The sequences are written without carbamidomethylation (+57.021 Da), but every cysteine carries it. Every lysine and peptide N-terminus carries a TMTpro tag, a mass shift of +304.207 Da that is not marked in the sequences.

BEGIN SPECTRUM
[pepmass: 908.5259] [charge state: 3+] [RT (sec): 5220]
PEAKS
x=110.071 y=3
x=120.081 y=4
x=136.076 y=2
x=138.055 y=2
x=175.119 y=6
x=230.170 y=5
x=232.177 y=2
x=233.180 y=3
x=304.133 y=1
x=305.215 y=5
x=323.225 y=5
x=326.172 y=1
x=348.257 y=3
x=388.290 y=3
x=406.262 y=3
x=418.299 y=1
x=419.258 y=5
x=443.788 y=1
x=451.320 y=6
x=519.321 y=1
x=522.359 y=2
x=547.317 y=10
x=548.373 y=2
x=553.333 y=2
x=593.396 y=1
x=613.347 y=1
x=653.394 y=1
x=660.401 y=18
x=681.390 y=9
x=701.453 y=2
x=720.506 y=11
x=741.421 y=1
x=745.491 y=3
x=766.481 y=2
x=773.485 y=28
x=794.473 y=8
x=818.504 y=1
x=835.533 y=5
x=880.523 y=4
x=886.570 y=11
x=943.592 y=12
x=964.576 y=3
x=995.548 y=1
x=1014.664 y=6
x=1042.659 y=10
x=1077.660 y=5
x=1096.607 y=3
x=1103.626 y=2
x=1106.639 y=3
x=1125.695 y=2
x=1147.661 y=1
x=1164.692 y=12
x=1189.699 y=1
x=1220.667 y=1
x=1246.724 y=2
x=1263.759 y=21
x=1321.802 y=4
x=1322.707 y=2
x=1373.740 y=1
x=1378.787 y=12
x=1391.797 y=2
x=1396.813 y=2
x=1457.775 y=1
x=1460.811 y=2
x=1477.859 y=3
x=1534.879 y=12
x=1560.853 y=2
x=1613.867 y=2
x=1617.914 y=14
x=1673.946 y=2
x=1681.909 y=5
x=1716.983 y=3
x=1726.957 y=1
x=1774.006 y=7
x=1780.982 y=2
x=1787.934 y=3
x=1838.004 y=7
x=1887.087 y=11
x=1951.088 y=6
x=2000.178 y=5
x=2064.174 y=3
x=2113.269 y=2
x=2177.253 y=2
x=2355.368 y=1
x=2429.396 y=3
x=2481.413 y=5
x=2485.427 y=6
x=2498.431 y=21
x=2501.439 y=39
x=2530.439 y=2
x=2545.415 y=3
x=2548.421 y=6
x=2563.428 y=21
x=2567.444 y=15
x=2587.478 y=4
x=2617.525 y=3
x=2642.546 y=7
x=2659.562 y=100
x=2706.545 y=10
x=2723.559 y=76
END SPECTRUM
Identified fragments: 175.119 = y1; 304.133 = internal GVM[+15.9949]; 305.215 = tag ion; 419.258 = b1; 519.321 = a2; 547.317 = b2; 660.401 = b3; 681.390 = y9-NH3++; 720.506 = y3; 745.491 = a4; 773.485 = b4; 818.504 = y4-NH3; 835.533 = y4; 886.570 = b5; 943.592 = b6; 964.576 = y5; 1014.664 = a7; 1042.659 = b7; 1077.660 = y6; 1125.695 = b8-CH4SO; 1147.661 = y7-NH3; 1164.692 = y7; 1189.699 = b8; 1246.724 = b9; 1263.759 = y8; 1378.787 = y9; 1396.813 = b11-CH4SO; 1460.811 = b11; 1477.859 = y10; 1534.879 = y11; 1617.914 = y12-CH4SO; 1681.909 = y12; 1716.983 = y13-CH4SO; 1774.006 = y14-CH4SO; 1780.982 = y13; 1838.004 = y14; 1887.087 = y15-CH4SO; 1951.088 = y15; 2000.178 = y16-CH4SO; 2064.174 = y16; 2113.269 = y17-CH4SO; 2177.253 = y17; 2723.559 = parent
Candidates, best first: {"NQLILGVM[+15.9949]GVDVSLEDIKR": "99%"}
Monoisotopic mass: 2722.5548 Da
Mass error: +0.4 ppm
Share of listed intensity explained: 51%
Bond coverage: 17 of 18
Measured neutral mass: 2722.556 Da
Residues whose order the peaks leave open: I17-K18

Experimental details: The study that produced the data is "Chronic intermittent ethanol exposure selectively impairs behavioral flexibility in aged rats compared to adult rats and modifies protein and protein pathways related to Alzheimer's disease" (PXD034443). The specimen is from Rattus norvegicus. Conditions of this sample: material: hippocampus; time: aged (70 weeks old at start); tmt mix: ethanol gavage and water gavage rats; fraction: 8. Digestion of the proteins employed trypsin. Measured on Q Exactive HF.